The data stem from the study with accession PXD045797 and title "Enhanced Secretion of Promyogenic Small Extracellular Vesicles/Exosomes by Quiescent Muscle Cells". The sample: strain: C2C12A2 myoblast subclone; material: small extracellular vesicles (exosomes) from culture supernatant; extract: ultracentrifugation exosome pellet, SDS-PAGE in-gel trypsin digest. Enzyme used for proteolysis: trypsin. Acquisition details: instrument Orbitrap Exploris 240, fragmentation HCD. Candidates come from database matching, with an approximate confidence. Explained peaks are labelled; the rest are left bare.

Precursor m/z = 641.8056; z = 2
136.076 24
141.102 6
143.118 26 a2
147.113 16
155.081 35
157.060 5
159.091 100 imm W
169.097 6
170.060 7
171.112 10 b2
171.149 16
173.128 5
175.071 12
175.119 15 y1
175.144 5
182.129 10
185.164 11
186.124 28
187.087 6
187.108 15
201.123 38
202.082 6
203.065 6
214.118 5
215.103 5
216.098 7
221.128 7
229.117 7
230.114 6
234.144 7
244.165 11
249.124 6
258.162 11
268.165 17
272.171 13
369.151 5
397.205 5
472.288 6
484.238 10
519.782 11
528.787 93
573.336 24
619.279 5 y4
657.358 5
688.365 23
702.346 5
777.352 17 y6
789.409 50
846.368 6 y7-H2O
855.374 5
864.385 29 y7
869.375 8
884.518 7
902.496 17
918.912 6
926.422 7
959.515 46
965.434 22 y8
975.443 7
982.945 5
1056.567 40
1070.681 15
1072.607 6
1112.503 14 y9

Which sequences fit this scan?
GIFTSGTWEER
Probability correct: 99%
Runners-up: none in contention